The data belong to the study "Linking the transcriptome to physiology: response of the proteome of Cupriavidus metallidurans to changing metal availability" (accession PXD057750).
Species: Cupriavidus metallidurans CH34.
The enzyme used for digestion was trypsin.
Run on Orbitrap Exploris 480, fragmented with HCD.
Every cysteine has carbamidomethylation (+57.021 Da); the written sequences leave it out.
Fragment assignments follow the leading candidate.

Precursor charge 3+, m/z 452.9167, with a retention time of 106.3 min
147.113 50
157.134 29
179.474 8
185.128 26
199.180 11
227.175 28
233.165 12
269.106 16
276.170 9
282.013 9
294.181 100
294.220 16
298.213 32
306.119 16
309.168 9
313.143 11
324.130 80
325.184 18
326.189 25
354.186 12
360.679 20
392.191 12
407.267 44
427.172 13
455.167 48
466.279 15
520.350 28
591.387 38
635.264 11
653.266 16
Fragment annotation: 294.181 is y2 | 324.130 is b3 | 147.113 is y1 | 455.167 is b4 | 407.267 is y3 | 591.387 is y5 | 298.213 is internal LAI | 157.134 is internal LA-CO | 227.175 is internal II | 520.350 is y4 | 185.128 is internal LA | 306.119 is b3-H2O | 653.266 is b6 | 269.106 is internal HM | 199.180 is internal II-CO | 635.264 is b6-H2O | 276.170 is y2-H2O
Candidates:
  GEHMPTLAIIFK	0.99
Elemental formula: C63H101N15O16S | Calculated monoisotopic mass: 1355.7271 Da | Error: +0.8 ppm | Intensity explained: 76% | Bonds covered: 8 of 11 | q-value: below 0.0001 | Protein match: DNA-binding transcriptional regulator (ydcN, Q1LNB2) | Location: 60-71 | Precursor neutral mass: 1355.728 Da